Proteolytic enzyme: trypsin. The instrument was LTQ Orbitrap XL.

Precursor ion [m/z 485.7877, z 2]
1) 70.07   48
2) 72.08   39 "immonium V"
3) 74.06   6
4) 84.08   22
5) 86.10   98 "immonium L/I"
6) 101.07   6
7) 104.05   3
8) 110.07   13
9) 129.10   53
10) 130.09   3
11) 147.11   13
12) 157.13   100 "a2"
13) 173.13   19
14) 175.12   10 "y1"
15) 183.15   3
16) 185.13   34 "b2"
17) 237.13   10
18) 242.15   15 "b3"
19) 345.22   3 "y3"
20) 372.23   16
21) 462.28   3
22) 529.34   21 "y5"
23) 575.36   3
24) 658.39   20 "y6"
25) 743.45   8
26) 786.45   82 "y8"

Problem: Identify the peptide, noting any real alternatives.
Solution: ALGAEAIAVR
Probability: 99%

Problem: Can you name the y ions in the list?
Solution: y1, y3, y5, y6 and y8.